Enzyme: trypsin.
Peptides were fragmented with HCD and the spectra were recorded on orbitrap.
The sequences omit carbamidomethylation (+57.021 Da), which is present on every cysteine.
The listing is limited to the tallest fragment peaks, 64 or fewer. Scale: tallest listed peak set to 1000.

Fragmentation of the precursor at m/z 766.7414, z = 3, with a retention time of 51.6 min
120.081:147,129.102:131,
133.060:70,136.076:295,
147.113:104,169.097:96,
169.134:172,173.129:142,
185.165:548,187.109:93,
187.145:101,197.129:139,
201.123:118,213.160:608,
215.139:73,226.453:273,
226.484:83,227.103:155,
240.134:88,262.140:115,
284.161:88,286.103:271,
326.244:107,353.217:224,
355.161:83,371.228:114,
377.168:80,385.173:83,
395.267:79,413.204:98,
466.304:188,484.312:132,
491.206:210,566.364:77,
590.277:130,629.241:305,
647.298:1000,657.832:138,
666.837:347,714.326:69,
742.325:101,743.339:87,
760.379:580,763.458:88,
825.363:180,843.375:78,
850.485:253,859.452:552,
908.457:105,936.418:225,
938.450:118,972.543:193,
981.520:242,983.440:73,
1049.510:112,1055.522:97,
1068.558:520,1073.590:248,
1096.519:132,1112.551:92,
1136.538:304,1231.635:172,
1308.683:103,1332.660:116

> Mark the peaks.
y(1)-H2O: 129.102
y(1): 147.113
int. AP: 169.097
int. IS-CO: 173.129
a(2): 185.165
int. IT-CO: 187.145
int. IT-H2O: 197.129
int. IS: 201.123
b(2): 213.160
int. IT: 215.139
int. APA: 240.134
y(2): 262.140
b(3): 326.244
y(3): 377.168
int. PATD: 385.173
b(4)-H2O: 395.267
b(5)-H2O: 466.304
b(5): 484.312
y(4): 491.206
y(5): 590.277
int. PATDED: 629.241
y(6): 647.298
y(7): 760.379
y(8): 859.452
y(9): 972.543
y(10): 1073.590
b(11): 1112.551
b(13)-H2O: 1308.683

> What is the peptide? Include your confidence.
VIISAPATDEDITIVLGVNDDK
Match confidence: 0.99

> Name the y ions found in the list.
y1, y2, y3, y4, y5, y6, y7, y8, y9 and y10.

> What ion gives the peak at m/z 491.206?
m/z 491.206: y(4), the last 4 residues (NDDK), charge 1+.